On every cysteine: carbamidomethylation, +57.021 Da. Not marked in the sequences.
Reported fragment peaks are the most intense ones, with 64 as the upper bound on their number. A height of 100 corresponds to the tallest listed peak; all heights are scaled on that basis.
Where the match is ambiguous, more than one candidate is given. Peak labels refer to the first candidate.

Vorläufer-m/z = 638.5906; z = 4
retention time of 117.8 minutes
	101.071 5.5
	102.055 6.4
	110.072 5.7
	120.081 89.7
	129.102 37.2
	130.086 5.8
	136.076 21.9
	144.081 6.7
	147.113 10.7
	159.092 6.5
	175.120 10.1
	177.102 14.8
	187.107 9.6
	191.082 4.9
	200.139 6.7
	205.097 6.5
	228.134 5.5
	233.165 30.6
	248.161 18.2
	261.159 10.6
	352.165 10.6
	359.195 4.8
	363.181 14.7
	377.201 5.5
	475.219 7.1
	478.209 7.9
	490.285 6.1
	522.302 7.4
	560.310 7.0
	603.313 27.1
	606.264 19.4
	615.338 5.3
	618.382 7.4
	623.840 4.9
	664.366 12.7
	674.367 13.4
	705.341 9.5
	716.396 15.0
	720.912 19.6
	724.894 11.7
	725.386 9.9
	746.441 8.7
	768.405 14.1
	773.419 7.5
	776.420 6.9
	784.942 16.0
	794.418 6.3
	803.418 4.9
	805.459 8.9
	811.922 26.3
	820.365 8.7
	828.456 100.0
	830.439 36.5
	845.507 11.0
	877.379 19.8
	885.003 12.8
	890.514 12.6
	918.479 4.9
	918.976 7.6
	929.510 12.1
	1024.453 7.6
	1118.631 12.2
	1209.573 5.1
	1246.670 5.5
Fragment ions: 147.113 -> y1 +K | 248.161 -> y2 +T | 377.201 -> y3 +E | 490.285 -> y4 +L | 618.382 -> y5 +K | 746.441 -> y6 +Q | 845.507 -> y7 +V | 1246.670 -> y10 +QSW | 623.840 -> y10^2 | 674.367 -> y11^2 +T | 724.894 -> y12^2 +T | 768.405 -> y13^2 +S | 811.922 -> y14^2 +S | 918.479 -> y17^2 +GGV | 603.313 -> b5 | 716.396 -> b6 +I | 773.419 -> b7 +G | 830.439 -> b8 +G | 929.510 -> b9 +V | 129.102 -> y1-H2O | 130.086 -> y1-NH3 | 359.195 -> y3-H2O | 187.107 -> internal VS | 200.139 -> internal VQ-CO | 228.134 -> internal VQ | 233.165 -> internal FI-CO | 261.159 -> internal FI | 475.219 -> internal PTEF | 101.071 -> imm. Q | 102.055 -> imm. E | 120.081 -> imm. F | 159.092 -> imm. W | 918.976 -> y17^2 iso1
Candidate: KPTEFIGGVSSTTQSWVQKLETK
Probability correct: 99%
Molecular formula: C114H183N29O37; Calculated mass: 2550.3330 Da; Error: +0.1 ppm; Explained intensity: 54%; Cleavages seen: 16 of 22; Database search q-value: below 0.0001; Stretches of unproven order: K1-F5, Q14-W16

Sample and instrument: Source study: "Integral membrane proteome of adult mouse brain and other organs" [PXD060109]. Biological source: Mus musculus. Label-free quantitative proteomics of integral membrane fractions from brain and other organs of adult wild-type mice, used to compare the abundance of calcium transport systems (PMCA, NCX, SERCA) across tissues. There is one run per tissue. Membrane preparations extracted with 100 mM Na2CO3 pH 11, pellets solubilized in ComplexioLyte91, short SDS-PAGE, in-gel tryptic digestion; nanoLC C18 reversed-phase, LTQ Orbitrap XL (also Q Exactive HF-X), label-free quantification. The sample: genotype: wild type; material: forebrain; extract: integral membrane fraction (carbonate-extracted); time: adult. The protein sample was treated with trypsin for digestion.